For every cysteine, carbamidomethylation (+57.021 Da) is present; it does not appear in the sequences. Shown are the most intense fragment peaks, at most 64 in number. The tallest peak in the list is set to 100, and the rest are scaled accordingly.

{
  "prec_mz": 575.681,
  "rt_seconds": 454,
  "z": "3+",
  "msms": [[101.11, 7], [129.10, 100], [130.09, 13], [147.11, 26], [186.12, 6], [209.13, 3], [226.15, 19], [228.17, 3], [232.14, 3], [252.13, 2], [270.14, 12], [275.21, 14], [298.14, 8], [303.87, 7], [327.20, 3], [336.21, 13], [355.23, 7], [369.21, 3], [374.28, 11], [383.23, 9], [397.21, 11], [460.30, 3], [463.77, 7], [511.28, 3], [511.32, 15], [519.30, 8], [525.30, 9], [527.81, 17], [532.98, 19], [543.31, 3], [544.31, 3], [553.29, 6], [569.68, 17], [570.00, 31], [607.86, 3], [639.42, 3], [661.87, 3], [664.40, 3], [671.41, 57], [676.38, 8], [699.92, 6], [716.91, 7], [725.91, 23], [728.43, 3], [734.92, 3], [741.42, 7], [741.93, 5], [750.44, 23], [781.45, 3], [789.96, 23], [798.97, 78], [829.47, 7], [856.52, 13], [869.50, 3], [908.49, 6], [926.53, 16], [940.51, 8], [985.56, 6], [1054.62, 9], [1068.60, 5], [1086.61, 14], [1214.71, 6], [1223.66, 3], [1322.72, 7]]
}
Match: KPTAIKTEGKPAEVKK 99%
Molecular formula: C77H137N21O23
Calculated mass: 1724.0196 Da
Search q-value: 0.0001
Protein's organism: Homo sapiens
Order not shown by the fragments: P11-E13
Explained peaks: 101.11: a1, 129.10: y1-H2O, 130.09: y1-NH3, 147.11: y1, 186.12: internal GK, 209.13: b2-NH3, 226.15: b2, 228.17: internal VK, 252.13: internal PTA-H2O, 270.14: internal PTA, 275.21: y2, 298.14: internal PAE, 327.20: b3, 336.21: y6++, 374.28: y3, 383.23: internal PTAI, 397.21: internal PAEV, 463.77: b9++, 511.32: b5, 519.30: b10-NH3++, 525.30: internal PAEVK, 527.81: b10++, 532.98: y15+++, 569.68: prec-H2O+++, 570.00: prec-NH3+++, 607.86: y11++, 639.42: b6, 664.40: y12++, 671.41: y6, 676.38: b13++, 699.92: y13++, 716.91: b14-H2O++, 725.91: b14++, 750.44: y14++, 781.45: b15-NH3++, 789.96: b15++, 798.97: y15++, 856.52: y8, 869.50: b8, 926.53: b9, 985.56: y9, 1054.62: b10, 1068.60: y10-H2O, 1086.61: y10, 1214.71: y11

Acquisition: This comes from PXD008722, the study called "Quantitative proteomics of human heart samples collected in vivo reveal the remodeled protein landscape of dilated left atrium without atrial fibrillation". Species: Homo sapiens. Sample conditions: material: right atrium biopsy; clinical group: mitral valve regurgitation; fraction: 12. The protease here was trypsin. The spectra come from Q Exactive, and fragmentation was by HCD.